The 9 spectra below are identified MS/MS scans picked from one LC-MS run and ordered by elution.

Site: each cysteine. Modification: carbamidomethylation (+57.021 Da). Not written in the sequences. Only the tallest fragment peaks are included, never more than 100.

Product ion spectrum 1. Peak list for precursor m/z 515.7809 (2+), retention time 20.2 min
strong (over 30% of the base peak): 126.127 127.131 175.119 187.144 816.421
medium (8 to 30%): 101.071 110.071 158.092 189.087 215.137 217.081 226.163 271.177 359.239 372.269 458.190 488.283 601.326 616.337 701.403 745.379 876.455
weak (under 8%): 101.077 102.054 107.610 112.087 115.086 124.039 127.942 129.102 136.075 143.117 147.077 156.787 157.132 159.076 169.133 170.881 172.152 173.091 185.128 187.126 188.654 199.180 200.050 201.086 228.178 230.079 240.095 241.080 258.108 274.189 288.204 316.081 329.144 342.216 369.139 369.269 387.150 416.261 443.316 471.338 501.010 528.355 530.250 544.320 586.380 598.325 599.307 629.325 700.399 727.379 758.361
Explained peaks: y1 (175.119); y2 (288.204); y3 (359.239); y4 (488.283); y5 (616.337); y6 (745.379); y7 (816.421); b2 (215.137); y1-17 (158.092); y2-17 (271.177); y3-17 (342.216); y5-18 (598.325); y5-17 (599.307); y6-18 (727.379); a2 (187.144); int. LA-28 (157.132); int. AE-28 (173.091); int. LA (185.128); int. AE (201.086); int. EQ-18 (240.095); int. EQ (258.108); int. AEQ (329.144); int. EQE-18 (369.139); int. EQE (387.150); int. AEQE (458.190); immonium Q (101.071); immonium E (102.054); immonium R-17 (112.087)
Peptide call: TLAEQEAIR
Chance of being right: 99%

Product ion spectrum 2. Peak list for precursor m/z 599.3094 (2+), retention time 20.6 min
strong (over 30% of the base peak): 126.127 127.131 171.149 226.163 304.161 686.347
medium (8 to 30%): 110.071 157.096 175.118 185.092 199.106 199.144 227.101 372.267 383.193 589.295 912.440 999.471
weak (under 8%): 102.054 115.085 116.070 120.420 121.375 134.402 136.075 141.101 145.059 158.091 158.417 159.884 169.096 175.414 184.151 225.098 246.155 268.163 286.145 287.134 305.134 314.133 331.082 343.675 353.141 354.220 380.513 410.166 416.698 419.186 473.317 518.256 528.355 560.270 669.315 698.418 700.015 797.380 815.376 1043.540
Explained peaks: y1 (175.118); y2 (304.161); y3 (419.186); y4 (518.256); y5 (589.295); y6 (686.347); y6(2+) (343.675); y8 (912.440); y9 (999.471); b2 (199.144); y1-17 (158.091); y2-17 (287.134); y6-17 (669.315); y7-18 (797.380); b3-18 (268.163); a2 (171.149); int. PA-28 (141.101); int. SP-28 (157.096); int. PA (169.096); int. SP (185.092); int. PE-28 (199.106); int. PE (227.101); int. SPE (314.133); int. PAVD (383.193); immonium E (102.054)
Peptide call: VVSPEPAVDER
Chance of being right: 99%

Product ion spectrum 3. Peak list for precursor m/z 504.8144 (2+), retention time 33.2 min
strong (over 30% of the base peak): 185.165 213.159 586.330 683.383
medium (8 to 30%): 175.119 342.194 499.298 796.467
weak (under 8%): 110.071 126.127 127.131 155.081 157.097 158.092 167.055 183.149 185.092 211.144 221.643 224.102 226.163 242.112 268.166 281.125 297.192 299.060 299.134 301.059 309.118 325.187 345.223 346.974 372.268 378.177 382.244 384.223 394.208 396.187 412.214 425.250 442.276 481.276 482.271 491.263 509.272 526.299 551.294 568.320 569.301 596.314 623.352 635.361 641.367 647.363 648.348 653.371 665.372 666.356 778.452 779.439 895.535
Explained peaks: y1 (175.119); y3 (345.223); y4 (442.276); y5 (499.298); y6 (586.330); y7 (683.383); y7(2+) (342.194); y8 (796.467); y9 (895.535); b2 (213.159); y1-17 (158.092); y4-17 (425.250); y5-17 (482.271); y6-18 (568.320); y6-17 (569.301); y7-18 (665.372); y7-17 (666.356); y8-18 (778.452); y8-17 (779.439); a2 (185.165); int. GP (155.081); int. PS-28 (157.097); int. LP-28 (183.149); int. PS (185.092); int. LP (211.144); int. PSG-18 (224.102); int. PSG (242.112); int. PGI (268.166); int. SGPG (299.134); int. GPGI (325.187); int. PSGPG (396.187); int. PSGPGI (509.272)
Peptide call: LVLPSGPGIR
Chance of being right: 99%

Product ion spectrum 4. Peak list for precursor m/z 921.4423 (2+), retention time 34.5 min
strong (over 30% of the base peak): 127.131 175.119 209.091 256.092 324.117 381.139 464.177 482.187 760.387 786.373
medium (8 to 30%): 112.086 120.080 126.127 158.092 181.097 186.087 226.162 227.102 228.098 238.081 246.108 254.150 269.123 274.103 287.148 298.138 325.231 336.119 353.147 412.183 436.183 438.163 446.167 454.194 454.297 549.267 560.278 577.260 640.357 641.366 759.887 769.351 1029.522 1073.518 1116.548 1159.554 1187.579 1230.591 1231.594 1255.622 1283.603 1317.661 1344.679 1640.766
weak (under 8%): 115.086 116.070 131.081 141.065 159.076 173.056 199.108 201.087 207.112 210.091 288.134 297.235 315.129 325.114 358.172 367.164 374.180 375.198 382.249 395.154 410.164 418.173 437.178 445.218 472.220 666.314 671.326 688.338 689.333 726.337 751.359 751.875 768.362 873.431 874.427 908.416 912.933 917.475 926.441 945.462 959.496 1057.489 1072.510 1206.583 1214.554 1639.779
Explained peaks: y1 (175.119); y3 (375.198); y5 (560.278); y7 (786.373); y14(2+) (759.887); b2 (209.091); b3 (324.117); b4 (381.139); b5 (482.187); b7 (666.314); y1-17 (158.092); y3-17 (358.172); y7-18 (768.362); y7-17 (769.351); y9-17 (1072.510); y10-17 (1159.554); y11-17 (1230.591); b5-18 (464.177); b6-18 (577.260); a2 (181.097); a4 (353.147); a5 (454.194); precursor-17(2+) (912.933); int. GT-28 (131.081); int. GT-18 (141.065); int. GT (159.076); int. DG (173.056); int. AN (186.087); int. PE-28 (199.108); int. EA (201.087); int. PE (227.102); int. DGT-18 (256.092); int. DGT (274.103); int. PEA (298.138); int. EAN (315.129); int. PEAN (412.183); immonium R-17 (112.086); immonium F (120.080); y11-17 13C (1231.594)
Peptide call: (-17.03)-QPDGTIASFRPEANAER
Chance of being right: 99%

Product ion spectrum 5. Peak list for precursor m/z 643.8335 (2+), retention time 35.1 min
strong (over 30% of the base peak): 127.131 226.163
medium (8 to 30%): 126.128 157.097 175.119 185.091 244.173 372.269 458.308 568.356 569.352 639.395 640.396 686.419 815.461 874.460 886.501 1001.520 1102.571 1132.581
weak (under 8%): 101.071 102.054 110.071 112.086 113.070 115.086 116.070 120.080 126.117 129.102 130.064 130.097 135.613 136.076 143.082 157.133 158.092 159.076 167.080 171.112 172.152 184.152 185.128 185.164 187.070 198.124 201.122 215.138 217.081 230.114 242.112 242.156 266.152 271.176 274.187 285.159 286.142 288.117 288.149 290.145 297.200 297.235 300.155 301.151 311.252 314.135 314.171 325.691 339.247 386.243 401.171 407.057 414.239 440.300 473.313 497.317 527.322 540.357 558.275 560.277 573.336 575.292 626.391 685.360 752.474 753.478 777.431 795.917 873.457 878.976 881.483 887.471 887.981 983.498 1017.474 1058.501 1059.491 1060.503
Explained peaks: y1 (175.119); y4 (458.308); y5 (573.336); y6 (686.419); y7 (815.461); y8 (886.501); y9 (1001.520); y10 (1102.571); b2 (185.091); b3 (286.142); b4 (401.171); y1-17 (158.092); y2-17 (271.176); y4-18 (440.300); b2-18 (167.080); a2 (157.097); int. TDA (288.117); int. LDA (300.155); int. PTD (314.135); int. AEL (314.171); immonium E (102.054); immonium R-17 (112.086)
Peptide call: SPTDAELDAVIR
Chance of being right: 99%

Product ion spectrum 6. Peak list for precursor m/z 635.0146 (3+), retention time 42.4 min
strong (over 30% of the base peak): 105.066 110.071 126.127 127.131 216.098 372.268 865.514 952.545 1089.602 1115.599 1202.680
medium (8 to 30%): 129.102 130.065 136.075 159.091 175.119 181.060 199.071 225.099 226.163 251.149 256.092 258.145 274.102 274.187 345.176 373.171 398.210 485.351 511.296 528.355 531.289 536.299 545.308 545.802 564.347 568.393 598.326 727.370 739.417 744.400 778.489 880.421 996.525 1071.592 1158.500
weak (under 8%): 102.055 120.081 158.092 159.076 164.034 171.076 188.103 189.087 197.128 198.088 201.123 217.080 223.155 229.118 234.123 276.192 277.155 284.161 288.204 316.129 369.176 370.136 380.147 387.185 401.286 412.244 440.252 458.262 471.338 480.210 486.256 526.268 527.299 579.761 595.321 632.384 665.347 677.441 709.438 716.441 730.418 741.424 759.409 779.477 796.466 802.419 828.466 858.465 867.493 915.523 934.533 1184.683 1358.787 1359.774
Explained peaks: y1 (175.119); y2 (288.204); y3 (401.286); y4 (564.347); y5 (677.441); y6 (778.489); y7 (865.514); y8 (952.545); y9 (1089.602); y9(2+) (545.308); y10 (1202.680); y12 (1358.787); y13(2+) (730.418); b2 (216.098); y1-17 (158.092); y8-18 (934.533); y9-18 (1071.592); y9-18(2+) (536.299); y10-18 (1184.683); b2-18 (198.088); b2-17 (199.071); a2 (188.103); int. DTG-18 (256.092); int. TGV (258.145); int. DTG (274.102); int. DTGV (373.171); int. IDTG (387.185); immonium H (110.071); immonium Y (136.075)
Peptide call: SQIDTGVLHSSTLYLIR
Chance of being right: 99%

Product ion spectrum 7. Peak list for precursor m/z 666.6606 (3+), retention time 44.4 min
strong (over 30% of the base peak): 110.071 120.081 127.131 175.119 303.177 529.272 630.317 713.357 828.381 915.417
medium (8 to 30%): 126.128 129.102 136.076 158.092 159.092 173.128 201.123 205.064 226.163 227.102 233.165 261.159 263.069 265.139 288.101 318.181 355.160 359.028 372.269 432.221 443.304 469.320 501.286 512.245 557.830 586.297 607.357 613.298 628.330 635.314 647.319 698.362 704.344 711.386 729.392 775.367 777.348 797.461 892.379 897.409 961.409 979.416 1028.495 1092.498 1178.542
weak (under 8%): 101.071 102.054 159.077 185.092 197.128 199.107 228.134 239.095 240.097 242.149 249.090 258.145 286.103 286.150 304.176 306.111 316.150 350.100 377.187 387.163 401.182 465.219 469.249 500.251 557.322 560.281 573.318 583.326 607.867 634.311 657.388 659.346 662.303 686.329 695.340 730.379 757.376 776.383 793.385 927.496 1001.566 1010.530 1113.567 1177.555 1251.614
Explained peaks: y1 (175.119); y2 (303.177); y3 (432.221); y4 (529.272); y4(2+) (265.139); y5 (630.317); y6 (777.348); y7 (892.379); y8 (979.416); y9 (1092.498); b2 (261.159); b3 (318.181); b4 (465.219); b8 (793.385); y1-17 (158.092); y2-17 (286.150); y4-17 (512.245); y5-17 (613.298); y6-64 (713.357); y7-64 (828.381); y8-64 (915.417); y8-18 (961.409); y9-64 (1028.495); b6-18 (647.319); b7-18 (704.344); b8-64 (729.392); a2 (233.165); int. VGA (228.134); int. GAI (242.149); int. TVG (258.145); int. GM(+15.99)T-18 (288.101); int. GM(+15.99)T (306.111); int. LSD (316.150); int. SDM(+15.99) (350.100); int. PEQ (355.160); immonium Q (101.071); immonium E (102.054); immonium F (120.081)
Peptide call: FLGM(+15.99)TVGAILSDM(+15.99)TPEQR
Chance of being right: 99%

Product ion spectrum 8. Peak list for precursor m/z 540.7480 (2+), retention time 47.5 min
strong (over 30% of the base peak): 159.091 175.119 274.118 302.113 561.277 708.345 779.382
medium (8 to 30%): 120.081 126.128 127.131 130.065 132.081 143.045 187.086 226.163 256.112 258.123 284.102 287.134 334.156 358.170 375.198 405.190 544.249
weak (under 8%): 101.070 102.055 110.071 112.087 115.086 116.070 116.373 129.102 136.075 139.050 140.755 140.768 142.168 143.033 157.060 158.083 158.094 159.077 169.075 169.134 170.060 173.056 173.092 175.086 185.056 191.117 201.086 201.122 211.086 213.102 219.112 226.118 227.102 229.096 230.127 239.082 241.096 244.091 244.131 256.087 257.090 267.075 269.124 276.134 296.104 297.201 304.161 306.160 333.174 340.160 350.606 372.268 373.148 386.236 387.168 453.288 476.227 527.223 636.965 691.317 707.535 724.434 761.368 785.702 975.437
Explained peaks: y1 (175.119); y2 (304.161); y3 (375.198); y4 (561.277); y5 (708.345); y6 (779.382); b2 (302.113); b3 (373.148); y1-17 (158.094); y2-17 (287.134); y3-17 (358.170); y4-17 (544.249); y5-17 (691.317); y6-18 (761.368); b2-18 (284.102); a2 (274.118); int. AE-28 (173.092); int. AF-28 (191.117); int. AE (201.086); int. AF (219.112); int. WA-28 (230.127); int. WA (258.123); int. FW-28 (306.160); int. FW (334.156); int. WAE (387.168); int. WAF (405.190); int. AFWA (476.227); immonium E (102.055); immonium R-17 (112.087); immonium F (120.081); immonium W (159.091)
Peptide call: DWAFWAER
Chance of being right: 99%

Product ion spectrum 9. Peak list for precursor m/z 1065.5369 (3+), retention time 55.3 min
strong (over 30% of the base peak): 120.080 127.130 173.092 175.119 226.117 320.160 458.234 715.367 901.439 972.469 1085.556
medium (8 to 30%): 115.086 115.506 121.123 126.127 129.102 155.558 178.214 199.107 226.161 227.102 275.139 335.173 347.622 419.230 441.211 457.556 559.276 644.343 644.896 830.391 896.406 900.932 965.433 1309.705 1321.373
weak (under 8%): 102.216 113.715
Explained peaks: y1 (175.119); y4 (458.234); y5 (559.276); y7 (715.367); y8 (830.391); y9 (901.439); y10 (972.469); y11 (1085.556); b2 (173.092); b3 (320.160); b4 (419.230); b6 (644.343); y4-17 (441.211); int. PT (199.107); int. PQ (226.117); immonium F (120.080)
Peptide call: TAFVPQPGPTSEQAQSVAAELLAADGVTPADR
Chance of being right: 90%

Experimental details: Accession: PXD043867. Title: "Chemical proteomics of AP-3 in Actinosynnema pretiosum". Sample organism: Actinosynnema pretiosum. Mycelial lysate incubated with probe, UV 365 nm crosslinking, click to biotin-azide, streptavidin enrichment, on-bead trypsin digestion, TMT 126 (dead-YNE) / 127 (QG-YNE) labelling; nanoLC PepMap C18, Orbitrap Fusion Lumos. Conditions of this sample: strain: ATCC 31280; material: mycelium cell lysate; genotype: wild type; extract: photoaffinity probe pull-down, streptavidin enrichment; tmt mix: dead-YNE control probe (126) and QG-YNE AP-3 probe (127). Proteolysis was carried out with trypsin. Recorded with HCD fragmentation (instrument: Orbitrap Fusion Lumos).